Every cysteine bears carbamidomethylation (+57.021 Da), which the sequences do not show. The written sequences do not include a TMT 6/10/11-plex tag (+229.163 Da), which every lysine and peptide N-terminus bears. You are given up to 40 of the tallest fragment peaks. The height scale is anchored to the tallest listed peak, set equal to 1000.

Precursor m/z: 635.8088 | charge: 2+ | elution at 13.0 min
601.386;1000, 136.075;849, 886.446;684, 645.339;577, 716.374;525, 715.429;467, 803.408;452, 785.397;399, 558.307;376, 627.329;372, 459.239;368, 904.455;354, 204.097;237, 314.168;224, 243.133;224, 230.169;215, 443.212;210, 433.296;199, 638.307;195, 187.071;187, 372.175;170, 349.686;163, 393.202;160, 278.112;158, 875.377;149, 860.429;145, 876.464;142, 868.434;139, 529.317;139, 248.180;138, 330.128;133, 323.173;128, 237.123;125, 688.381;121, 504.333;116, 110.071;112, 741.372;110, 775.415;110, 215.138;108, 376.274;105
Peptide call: GGN[+0.9840]VSASTYNA [95%]
PTMs: deamidation on N3
Chemical formula: C50[13C]4H84N13[15N]O21
Monoisotopic mass: 1269.6040 Da
Error: -0.7 ppm
Matched intensity: 57%
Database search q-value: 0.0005
Protein's organism: Chaetomium thermophilum
Measured neutral mass: 1269.603 Da
Residues the ladder does not order: G1-N3, N10-A11
Interpreted peaks: 136.075 is imm. Y | 187.071 is y2-NH3 | 204.097 is y2 | 230.169 is whole tag | 278.112 is internal YN | 459.239 is b3 | 558.307 is b4 | 627.329 is b5-H2O | 645.339 is b5 | 688.381 is a6 | 716.374 is b6 | 775.415 is a7 | 785.397 is b7-H2O | 803.408 is b7 | 876.464 is a8 | 886.446 is b8-H2O | 904.455 is b8

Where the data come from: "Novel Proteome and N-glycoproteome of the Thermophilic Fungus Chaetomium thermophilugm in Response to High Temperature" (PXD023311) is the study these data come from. Species of origin: Thermochaetoides thermophila. Experimental condition: strain: CGMCC 3.17990; material: mycelium; medium: CCM medium; time: 3 days growth; temperature: 30, 50 and 55 °C mixed in one TMT set; fraction: 4. Proteins were digested with trypsin. Spectra were acquired by HCD fragmentation; the instrument was Q Exactive Plus.